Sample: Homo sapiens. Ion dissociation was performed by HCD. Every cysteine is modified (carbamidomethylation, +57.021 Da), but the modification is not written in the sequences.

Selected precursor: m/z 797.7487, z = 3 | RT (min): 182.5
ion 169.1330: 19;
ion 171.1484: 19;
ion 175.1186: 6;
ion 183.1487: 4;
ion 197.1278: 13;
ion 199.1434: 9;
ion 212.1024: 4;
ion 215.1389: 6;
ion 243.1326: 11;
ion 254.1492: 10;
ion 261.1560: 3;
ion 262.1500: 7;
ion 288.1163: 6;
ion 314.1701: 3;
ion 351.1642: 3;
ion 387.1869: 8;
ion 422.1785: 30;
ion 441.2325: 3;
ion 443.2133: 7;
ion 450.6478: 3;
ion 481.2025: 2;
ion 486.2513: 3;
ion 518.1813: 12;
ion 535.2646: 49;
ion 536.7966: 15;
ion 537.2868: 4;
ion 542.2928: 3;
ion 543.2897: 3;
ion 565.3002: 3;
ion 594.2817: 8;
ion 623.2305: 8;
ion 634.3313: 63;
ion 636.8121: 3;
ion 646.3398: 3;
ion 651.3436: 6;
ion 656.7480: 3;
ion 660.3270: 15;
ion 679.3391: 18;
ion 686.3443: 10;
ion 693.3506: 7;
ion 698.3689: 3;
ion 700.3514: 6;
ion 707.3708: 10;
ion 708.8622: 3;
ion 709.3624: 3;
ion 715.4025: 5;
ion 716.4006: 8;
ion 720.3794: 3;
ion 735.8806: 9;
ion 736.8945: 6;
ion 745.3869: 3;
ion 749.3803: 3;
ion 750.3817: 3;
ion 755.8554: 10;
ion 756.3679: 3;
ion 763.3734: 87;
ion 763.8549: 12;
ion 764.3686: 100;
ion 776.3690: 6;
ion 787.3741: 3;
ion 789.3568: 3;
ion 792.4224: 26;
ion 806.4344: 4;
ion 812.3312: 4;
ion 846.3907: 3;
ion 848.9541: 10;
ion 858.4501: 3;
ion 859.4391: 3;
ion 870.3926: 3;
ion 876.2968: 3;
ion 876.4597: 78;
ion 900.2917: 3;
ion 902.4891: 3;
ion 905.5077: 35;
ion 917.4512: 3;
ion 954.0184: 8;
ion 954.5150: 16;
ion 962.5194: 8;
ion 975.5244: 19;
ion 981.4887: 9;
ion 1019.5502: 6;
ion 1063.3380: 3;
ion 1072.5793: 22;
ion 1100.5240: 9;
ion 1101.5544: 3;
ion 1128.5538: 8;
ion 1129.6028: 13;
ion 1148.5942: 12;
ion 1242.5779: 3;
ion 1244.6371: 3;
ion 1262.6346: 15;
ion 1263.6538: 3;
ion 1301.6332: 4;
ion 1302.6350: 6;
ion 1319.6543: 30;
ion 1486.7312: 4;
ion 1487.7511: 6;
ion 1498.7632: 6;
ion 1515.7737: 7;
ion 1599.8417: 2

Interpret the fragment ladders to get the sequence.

Precursor m/z = 797.7487, charge = 3+, neutral mass = 2390.224 Da.

The y-ion series, read from the C-terminus, with a start of 19.018 (water plus a proton):
y1 175.1186: +156.1008 = R
y2 262.1500: +87.0314 = S
y3 422.1785: +160.0285 = C(+57.02)
y4 535.2646: +113.0861 = L/I
y5 634.3313: +99.0667 = V
y6 763.3734: +129.0421 = E
y7 876.4597: +113.0863 = L/I
y8 975.5244: +99.0647 = V
y9 1072.5793: +97.0549 = P
y10 1129.6028: +57.0235 = G
y ion 1486.7312: +357.1284 = an unresolved gap
Subtract the last y ion from the whole peptide (MH+): 904.50 = an unresolved gap

b series, N-terminal residue first, counted from a proton (1.007):
b2 199.1434: +198.1361 = a gap consistent with V + V
b3 314.1701: +115.0267 = D
b4 443.2133: +129.0432 = E
b6 679.3391: +236.1258 = a gap, perhaps H + V
b7 792.4224: +113.0833 = L/I
b8 905.5077: +113.0853 = L/I
b9 962.5194: +57.0117 = G
b10 1019.5502: +57.0308 = G
b11 1148.5942: +129.0440 = E
b12 1262.6346: +114.0404 = N
b13 1319.6543: +57.0197 = G
b15 1515.7737: +196.1194 = a gap, perhaps P + V

Reading, N- to C-terminus: [198.1361]DE[236.1258]LLGGENGPVLEVLCSR (unresolved stretches are given as masses). L is written for L/I.

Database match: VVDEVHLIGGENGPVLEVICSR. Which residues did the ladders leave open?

Gap 198.1361 -> VV (198.137)
Gap 236.1258 -> VH (236.127)
Whole peptide: calculated 2390.226 Da, measured 2390.224.

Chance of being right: 99%
Peak annotations: 763.3734 -> y6 | 876.4597 -> y7 | 634.3313 -> y5 | 535.2646 -> y4 | 905.5077 -> b8 | 1319.6543 -> b13 | 422.1785 -> y3 | 792.4224 -> b7 | 1072.5793 -> y9 | 169.1330 -> internal PV-CO | 975.5244 -> y8 | 171.1484 -> a2 | 679.3391 -> b6 | 536.7966 -> y9++ | 660.3270 -> b13++ | 1262.6346 -> b12 | 197.1278 -> internal PV | 1129.6028 -> y10 | 1148.5942 -> b11 | 243.1326 -> internal LE | 254.1492 -> internal GPV | 199.1434 -> b2 | 962.5194 -> b9 | 443.2133 -> b4 | 262.1500 -> y2 | 1515.7737 -> b15 | 215.1389 -> internal LE-CO | 651.3436 -> a6 | 1019.5502 -> b10 | 700.3514 -> b14-NH3++ | 175.1186 -> y1 | 1498.7632 -> b15-NH3 | 1302.6350 -> b13-NH3 | 1486.7312 -> y14 | 1301.6332 -> b13-H2O | 1244.6371 -> b12-H2O | 709.3624 -> b14++ isotope | 708.8622 -> b14++ | 749.3803 -> b15-H2O++ | 859.4391 -> y7-NH3 | 314.1701 -> b3 | 858.4501 -> y7-H2O | 565.3002 -> y10++ | 481.2025 -> internal DEVH